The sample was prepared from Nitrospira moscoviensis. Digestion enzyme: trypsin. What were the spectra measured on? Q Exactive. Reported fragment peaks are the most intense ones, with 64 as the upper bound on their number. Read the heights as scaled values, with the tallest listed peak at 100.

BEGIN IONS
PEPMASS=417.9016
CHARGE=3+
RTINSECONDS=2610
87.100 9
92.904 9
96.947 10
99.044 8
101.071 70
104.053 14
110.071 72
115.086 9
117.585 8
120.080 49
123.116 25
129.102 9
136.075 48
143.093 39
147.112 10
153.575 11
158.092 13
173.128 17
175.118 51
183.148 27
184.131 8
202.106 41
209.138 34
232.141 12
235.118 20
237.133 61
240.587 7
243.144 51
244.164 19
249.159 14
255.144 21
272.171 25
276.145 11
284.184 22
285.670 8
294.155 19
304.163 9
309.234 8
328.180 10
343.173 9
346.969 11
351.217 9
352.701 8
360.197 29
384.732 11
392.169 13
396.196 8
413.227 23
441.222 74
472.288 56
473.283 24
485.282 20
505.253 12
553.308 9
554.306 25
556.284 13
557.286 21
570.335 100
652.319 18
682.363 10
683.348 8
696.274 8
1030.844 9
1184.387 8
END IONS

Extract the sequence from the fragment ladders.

Precursor (3+) at m/z 417.9016: neutral mass 1250.683 Da.

y series from the C-terminal end, starting value H2O + H+ (19.018):
y1 175.118: +156.100 = R
y2 232.141: +57.023 = G
y3 360.197: +128.056 = Q
y4 473.283: +113.086 = L/I
y5 570.335: +97.052 = P
Gap from the last y ion to MH+: 681.36 = a stretch of undetermined residues

b series, N-terminal end first, starting from the mass of a proton (1.007):
b2 237.133: +236.126 = possibly H + V
b3 294.155: +57.022 = G
b4 441.222: +147.067 = F
b5 554.306: +113.084 = L/I
b6 682.363: +128.057 = Q

Combined: [gap 236.126]GFLQPLQGR. These steps give only the mass of each gap. L = Leu or Ile.

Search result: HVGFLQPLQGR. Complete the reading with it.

HV accounts for the 236.126 gap (calc. 236.127).
The whole peptide comes to 1250.688 Da, against 1250.683 measured.

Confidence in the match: secure
Fragment ions: 101.071 imm. Q, 110.071 imm. H, 120.080 imm. F, 158.092 y1-NH3+, 175.118 y1+, 209.138 a2+, 232.141 y2+, 237.133 b2+, 276.145 b3-H2O+, 285.670 y5++, 294.155 b3+, 304.163 VGF internal, 343.173 y3-NH3+, 360.197 y3+, 413.227 a4+, 441.222 b4+, 473.283 y4+, 553.308 y5-NH3+, 554.306 b5+, 570.335 y5+, 682.363 b6+